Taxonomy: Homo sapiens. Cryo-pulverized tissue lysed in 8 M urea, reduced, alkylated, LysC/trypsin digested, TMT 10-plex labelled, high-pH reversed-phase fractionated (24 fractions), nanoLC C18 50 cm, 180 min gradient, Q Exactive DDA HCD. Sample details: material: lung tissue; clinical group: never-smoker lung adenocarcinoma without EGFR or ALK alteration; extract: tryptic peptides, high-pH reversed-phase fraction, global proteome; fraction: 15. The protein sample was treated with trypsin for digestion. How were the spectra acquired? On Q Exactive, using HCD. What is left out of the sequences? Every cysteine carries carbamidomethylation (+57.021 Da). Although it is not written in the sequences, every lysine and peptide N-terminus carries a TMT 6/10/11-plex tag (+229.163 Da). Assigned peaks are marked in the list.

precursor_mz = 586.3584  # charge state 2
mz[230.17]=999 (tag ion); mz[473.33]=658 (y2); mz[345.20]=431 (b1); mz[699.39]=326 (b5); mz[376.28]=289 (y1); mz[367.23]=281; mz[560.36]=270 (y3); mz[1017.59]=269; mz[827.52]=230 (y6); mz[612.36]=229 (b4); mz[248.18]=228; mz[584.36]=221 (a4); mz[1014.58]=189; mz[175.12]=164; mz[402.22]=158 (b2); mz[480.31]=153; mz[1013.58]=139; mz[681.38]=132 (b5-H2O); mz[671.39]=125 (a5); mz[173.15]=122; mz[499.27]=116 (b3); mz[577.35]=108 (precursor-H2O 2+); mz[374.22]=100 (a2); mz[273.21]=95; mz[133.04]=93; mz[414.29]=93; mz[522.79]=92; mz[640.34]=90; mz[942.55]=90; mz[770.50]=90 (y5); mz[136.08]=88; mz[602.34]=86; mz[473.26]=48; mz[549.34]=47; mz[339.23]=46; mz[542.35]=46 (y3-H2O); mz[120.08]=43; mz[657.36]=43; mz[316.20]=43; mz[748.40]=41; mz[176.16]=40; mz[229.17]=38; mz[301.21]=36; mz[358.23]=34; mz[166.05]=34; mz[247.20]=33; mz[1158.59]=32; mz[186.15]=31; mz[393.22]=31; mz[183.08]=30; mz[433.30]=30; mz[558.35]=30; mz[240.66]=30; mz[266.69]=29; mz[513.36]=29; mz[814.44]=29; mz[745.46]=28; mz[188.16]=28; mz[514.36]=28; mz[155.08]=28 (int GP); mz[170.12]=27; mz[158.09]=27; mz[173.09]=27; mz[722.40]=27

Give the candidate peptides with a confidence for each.
DGPISPK (secure)

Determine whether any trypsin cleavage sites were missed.
The peptide contains none.

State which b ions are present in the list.
b1, b2, b3, b4 and b5.